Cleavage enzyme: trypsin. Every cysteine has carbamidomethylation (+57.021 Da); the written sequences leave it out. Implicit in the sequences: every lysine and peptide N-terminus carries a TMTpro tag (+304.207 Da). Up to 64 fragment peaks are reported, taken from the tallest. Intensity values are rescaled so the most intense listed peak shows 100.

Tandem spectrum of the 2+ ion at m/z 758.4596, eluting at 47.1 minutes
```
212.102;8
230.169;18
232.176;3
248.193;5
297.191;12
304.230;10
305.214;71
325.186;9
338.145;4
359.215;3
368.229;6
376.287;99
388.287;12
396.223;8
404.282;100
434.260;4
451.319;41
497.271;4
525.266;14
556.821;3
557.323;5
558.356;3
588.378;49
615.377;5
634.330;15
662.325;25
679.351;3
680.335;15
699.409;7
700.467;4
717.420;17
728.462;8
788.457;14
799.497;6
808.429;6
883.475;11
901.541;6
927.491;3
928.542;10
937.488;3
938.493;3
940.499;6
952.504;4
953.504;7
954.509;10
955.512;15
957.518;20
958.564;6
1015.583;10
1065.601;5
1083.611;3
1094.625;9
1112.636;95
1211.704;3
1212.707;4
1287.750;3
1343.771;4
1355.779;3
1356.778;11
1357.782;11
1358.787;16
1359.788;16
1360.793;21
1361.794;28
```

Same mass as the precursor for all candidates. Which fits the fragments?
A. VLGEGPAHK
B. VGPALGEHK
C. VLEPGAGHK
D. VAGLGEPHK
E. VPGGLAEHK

Final answer: E, VPGGLAEHK.

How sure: confident, 99%
Assignments: internal-PGG (212.102); whole tag (305.214); internal-PGGL (325.186); internal-AEH (338.145); a(1) (376.287); internal-PGGLA (396.223); b(1) (404.282); y(1) (451.319); internal-PGGLAE (525.266); y(8)++ (556.821); b(3) (558.356); y(2) (588.378); b(4) (615.377); y(3)-H2O (699.409); a(5) (700.467); y(3) (717.420); b(5) (728.462); y(4) (788.457); b(6) (799.497); y(5) (901.541); b(7) (928.542); y(6) (958.564); y(7) (1015.583); b(8) (1065.601); y(8)-H2O (1094.625); y(8) (1112.636)